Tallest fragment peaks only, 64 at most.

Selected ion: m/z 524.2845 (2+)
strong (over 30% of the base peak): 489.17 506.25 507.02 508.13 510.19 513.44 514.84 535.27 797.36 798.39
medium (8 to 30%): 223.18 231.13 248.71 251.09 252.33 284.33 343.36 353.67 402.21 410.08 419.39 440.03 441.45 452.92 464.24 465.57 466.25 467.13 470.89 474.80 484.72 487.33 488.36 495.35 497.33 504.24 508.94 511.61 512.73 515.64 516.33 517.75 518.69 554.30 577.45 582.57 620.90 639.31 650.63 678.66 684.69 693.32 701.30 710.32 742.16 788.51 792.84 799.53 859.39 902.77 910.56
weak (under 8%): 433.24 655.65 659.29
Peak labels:
223.18: a2
251.09: b2
514.84: precursor-H2O 2+
535.27: y5
797.36: y7
798.39: y7 M+1
910.56: y8
Candidate: HIFDFGAIK 99%
PTMs: none
Elemental formula: C51H74N12O12
Monoisotopic mass: 1046.5549 Da
Error: -0.4 ppm
Bonds covered: 3 of 8
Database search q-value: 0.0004
From protein: phosphoglucomutase (alpha-D-glucose-1,6-bisphosphate-dependent) (KP509_27G009600, A0A8T2RF79)

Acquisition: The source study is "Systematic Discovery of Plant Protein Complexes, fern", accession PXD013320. Species: Ceratopteris richardii. enzyme=trypsin. MS instrument: Orbitrap Fusion. Expect fragment mass errors of up to 0.5 m/z.